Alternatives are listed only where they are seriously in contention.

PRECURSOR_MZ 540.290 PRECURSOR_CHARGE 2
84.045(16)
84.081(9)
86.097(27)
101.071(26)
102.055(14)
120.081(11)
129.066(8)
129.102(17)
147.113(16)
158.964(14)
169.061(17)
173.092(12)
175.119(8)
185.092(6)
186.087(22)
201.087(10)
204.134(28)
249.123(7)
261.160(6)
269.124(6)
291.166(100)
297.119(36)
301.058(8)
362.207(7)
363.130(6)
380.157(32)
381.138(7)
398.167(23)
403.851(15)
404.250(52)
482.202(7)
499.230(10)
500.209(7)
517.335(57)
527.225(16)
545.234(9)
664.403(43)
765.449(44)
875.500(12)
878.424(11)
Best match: EGQTFLISGK [99%]
Modified residues: none
Calculated monoisotopic mass: 1078.5659 Da
Intensity explained: 77%
Bonds covered: 7 of 9
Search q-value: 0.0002
Source protein: Uncharacterized protein (NVIE_024350, A0A060HNF7)
Location: 113-122
Protein's organism: Nitrososphaera viennensis
Observed mass: 1078.565 Da
Order not shown by the fragments: E1-Q3
Identified fragments:
- E-H2O immonium, 84.05
- K-NH3 immonium, 84.08
- L/I immonium, 86.10
- Q immonium, 101.07
- a1, 102.06
- F immonium, 120.08
- y1-H2O, 129.10
- y1, 147.11
- b2-H2O, 169.06
- int. GQ, 186.09
- y2, 204.13
- int. TF, 249.12
- int. FL, 261.16
- y3, 291.17
- b3-H2O, 297.12
- int. TFL, 362.21
- b4-H2O, 398.17
- y4, 404.25
- y5, 517.34
- b5-H2O, 545.23
- y6, 664.40
- y7, 765.45
- y8-H2O, 875.50

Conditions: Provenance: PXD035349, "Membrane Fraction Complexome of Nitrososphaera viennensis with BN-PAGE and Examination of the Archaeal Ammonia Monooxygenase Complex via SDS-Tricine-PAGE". Organism: Nitrososphaera viennensis EN76. Recorded for this sample: strain: EN76; material: membrane fraction; medium: freshwater medium with ammonium chloride and pyruvate; setting: continuous bioreactor culture; extract: n-dodecyl-beta-D-maltoside solubilised membrane proteins, gel bands. The digestion used trypsin. MS instrument: Q Exactive HF. Fragments with a clear isotope pattern were recalculated as singly charged ions.